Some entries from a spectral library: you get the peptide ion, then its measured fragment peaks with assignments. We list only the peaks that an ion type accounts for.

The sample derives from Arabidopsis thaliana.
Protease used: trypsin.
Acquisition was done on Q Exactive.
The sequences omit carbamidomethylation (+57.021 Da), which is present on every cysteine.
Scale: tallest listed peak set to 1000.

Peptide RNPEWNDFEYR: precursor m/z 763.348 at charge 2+
338.185 (Intensität 478) "y2", 497.249 (Intensität 127) "b4", 614.296 (Intensität 550) "y4", 628.282 (Intensität 69) "y9^2", 683.326 (Intensität 71) "b5", 729.321 (Intensität 62) "y5", 754.834 (Intensität 944) "parent-NH3^2", 797.371 (Intensität 85) "b6", 843.360 (Intensität 66) "y6", 912.401 (Intensität 854) "b7",
1029.446 (Intensität 278) "y7", 1059.469 (Intensität 127) "b8", 1160.518 (Intensität 356) "a9", 1171.487 (Intensität 136) "b9-NH3", 1188.512 (Intensität 1000) "b9", 1255.542 (Intensität 790) "y9", 1323.575 (Intensität 182) "a10", 1351.568 (Intensität 293) "b10", 1369.589 (Intensität 550) "y10"
Estimated confidence: confident, 99%

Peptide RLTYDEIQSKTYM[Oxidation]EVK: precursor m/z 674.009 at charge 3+
534.305 (Intensität 57) "b4", 556.274 (Intensität 78) "y9-H2O^2", 621.325 (Intensität 83) "y5-CH4SO", 649.333 (Intensität 378) "b5", 652.681 (Intensität 655) "parent-CH4SO^3", 659.350 (Intensität 59) "b11-H2O^2", 668.005 (Intensität 213) "parent-H2O^3", 685.325 (Intensität 75) "y5", 722.380 (Intensität 139) "y6-CH4SO", 750.386 (Intensität 91) "a6",
778.375 (Intensität 1000) "b6", 786.368 (Intensität 227) "y6", 850.470 (Intensität 64) "y7-CH4SO", 863.463 (Intensität 152) "a7", 887.928 (Intensität 130) "b14^2", 891.462 (Intensität 516) "b7", 914.461 (Intensität 89) "y7", 937.504 (Intensität 215) "y8-CH4SO", 983.480 (Intensität 52) "y8-H2O", 1001.499 (Intensität 327) "y8",
1019.521 (Intensität 339) "b8", 1065.555 (Intensität 65) "y9-CH4SO", 1106.556 (Intensität 186) "b9", 1112.541 (Intensität 55) "y9-NH3", 1129.568 (Intensität 96) "y9", 1234.652 (Intensität 47) "b10"
Estimated confidence: confident, 99%

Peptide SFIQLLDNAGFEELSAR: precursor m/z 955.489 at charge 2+
446.280 (Intensität 147) "y4", 476.259 (Intensität 146) "b4", 704.368 (Intensität 101) "y6", 908.444 (Intensität 434) "y8", 979.483 (Intensität 185) "y9", 1093.517 (Intensität 264) "y10", 1208.560 (Intensität 952) "y11", 1321.655 (Intensität 1000) "y12", 1434.727 (Intensität 665) "y13"
Estimated confidence: confident, 99%